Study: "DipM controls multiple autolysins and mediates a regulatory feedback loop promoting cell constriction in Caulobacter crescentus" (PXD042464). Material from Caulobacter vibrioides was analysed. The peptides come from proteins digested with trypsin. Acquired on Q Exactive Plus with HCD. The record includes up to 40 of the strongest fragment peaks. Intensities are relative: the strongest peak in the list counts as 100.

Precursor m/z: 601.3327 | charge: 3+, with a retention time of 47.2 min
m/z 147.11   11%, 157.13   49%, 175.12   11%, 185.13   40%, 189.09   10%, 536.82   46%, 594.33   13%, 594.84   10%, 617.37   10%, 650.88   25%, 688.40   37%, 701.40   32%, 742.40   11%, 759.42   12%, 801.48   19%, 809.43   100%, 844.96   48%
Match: LASETLDLSLPAPYRR
Reliability: 99%
Modified residues: none
Monoisotopic mass: 1800.9734 Da
Matched intensity: 80%
Cleavages seen: 8 of 15
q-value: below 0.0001
Protein match: Phenylalanine--tRNA ligase alpha subunit (pheS, B8H307)
Residues: 87-102
Protein's organism: Caulobacter vibrioides
Precursor neutral mass: 1800.976 Da
Residues the ladder does not order: S3-E4, L8-L10, P11-R15
Annotated peaks: 157.13: a2; 175.12: y1; 185.13: b2; 536.82: y9 2+; 594.33: y10 2+; 650.88: y11 2+; 701.40: y12 2+; 742.40: y6-NH3; 759.42: y6; 809.43: y14 2+; 844.96: y15 2+